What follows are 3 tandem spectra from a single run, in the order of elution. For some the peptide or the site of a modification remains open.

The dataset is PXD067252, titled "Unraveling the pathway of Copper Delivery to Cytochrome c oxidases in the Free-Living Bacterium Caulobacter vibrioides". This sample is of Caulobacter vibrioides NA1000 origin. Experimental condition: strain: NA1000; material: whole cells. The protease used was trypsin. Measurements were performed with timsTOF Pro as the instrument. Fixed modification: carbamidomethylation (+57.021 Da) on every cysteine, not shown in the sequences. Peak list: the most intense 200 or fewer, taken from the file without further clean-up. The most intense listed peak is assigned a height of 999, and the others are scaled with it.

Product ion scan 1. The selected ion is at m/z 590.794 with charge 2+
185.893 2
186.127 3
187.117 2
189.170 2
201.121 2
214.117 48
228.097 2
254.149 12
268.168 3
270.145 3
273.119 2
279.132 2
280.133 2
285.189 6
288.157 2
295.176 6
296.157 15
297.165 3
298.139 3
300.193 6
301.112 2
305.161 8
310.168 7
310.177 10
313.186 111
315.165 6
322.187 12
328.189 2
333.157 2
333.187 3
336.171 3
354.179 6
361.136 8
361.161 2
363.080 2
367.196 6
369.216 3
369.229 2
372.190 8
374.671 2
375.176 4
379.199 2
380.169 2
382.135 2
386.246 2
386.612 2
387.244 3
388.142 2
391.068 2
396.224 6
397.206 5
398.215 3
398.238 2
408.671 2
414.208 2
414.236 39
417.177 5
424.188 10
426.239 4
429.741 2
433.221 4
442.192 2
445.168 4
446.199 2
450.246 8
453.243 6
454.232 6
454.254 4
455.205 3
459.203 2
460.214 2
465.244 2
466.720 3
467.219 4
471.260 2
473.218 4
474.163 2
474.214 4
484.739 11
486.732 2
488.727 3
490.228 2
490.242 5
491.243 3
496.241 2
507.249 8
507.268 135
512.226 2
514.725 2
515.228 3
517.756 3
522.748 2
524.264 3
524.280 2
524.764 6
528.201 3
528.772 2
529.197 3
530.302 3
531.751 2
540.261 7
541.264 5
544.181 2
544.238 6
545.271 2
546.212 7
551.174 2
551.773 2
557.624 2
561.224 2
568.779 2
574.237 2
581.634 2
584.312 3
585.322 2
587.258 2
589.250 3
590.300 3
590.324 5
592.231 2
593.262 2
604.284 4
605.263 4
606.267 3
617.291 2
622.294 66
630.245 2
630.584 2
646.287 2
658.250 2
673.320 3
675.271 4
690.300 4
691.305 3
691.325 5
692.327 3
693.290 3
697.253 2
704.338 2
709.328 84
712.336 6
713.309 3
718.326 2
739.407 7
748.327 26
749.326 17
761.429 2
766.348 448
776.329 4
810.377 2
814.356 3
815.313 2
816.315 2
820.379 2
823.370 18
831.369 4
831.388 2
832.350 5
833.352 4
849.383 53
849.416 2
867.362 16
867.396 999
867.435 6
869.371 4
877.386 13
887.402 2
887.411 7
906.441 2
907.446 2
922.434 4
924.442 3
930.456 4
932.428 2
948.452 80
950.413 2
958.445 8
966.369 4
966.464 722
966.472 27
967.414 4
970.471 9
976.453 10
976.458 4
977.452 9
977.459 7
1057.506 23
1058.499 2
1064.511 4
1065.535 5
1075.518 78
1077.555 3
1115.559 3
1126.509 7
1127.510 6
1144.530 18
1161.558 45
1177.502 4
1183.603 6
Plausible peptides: unassigned
A peptide near this m/z would explain some peaks: NVVTGSDGQFR, 2+, precursor 590.29. Ions: b2+ = 214.117 | b3+ = 313.186 | y2+ = 322.187 | b4+ = 414.236 | y3+ = 450.246 | y4+ = 507.268 | y5+ = 622.294 | y6+ = 709.328 | y7+ = 766.348 | y8+ = 867.396 | y9+ = 966.464 | y10+ = 1065.535

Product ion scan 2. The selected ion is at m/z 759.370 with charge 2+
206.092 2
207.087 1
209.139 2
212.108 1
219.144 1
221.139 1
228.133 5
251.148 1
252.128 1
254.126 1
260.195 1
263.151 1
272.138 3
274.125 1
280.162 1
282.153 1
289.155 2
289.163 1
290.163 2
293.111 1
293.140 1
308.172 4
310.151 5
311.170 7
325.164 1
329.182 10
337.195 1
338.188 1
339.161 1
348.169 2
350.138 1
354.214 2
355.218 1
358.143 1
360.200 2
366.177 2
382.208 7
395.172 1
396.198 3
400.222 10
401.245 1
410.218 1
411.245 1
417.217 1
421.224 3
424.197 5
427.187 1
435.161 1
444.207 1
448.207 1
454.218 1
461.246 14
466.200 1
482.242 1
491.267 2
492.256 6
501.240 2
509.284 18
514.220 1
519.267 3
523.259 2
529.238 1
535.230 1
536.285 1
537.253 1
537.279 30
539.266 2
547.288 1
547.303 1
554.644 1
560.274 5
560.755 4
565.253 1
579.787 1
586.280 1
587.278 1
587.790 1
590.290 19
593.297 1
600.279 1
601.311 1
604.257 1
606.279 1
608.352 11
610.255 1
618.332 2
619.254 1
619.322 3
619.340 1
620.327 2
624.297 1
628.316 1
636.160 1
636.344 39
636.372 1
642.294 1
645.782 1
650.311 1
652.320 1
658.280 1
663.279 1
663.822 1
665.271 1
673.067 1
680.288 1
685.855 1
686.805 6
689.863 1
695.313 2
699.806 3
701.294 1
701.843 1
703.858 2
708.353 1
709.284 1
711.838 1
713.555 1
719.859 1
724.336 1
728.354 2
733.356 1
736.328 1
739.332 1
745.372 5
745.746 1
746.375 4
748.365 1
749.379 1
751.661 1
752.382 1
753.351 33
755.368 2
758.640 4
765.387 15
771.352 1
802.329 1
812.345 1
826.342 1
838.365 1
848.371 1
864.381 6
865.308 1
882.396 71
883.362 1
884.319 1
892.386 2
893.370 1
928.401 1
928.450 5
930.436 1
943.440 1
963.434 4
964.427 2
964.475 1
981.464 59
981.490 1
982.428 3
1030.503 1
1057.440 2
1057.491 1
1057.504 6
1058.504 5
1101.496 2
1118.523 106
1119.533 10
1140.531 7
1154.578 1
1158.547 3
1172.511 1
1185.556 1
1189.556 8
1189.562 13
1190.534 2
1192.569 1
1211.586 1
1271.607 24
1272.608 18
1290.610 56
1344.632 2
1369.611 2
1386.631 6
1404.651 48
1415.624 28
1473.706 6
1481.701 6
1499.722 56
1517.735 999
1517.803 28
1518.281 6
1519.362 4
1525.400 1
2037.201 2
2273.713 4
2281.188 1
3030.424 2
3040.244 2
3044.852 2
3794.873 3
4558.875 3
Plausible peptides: not identified

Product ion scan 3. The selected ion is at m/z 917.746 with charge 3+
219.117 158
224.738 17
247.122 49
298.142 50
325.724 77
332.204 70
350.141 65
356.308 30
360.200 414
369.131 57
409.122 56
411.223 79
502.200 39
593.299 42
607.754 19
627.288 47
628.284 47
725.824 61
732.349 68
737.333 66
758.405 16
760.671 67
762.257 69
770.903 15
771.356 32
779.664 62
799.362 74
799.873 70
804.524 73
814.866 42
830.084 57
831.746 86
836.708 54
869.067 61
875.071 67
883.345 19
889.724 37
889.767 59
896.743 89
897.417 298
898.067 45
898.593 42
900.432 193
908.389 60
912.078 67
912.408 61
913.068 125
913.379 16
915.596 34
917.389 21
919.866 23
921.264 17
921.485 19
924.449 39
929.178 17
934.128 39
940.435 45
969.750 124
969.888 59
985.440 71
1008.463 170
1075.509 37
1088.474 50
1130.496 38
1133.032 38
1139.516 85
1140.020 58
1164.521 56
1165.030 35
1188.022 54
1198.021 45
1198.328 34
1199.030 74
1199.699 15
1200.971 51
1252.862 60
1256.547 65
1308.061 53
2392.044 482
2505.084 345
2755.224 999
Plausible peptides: unidentified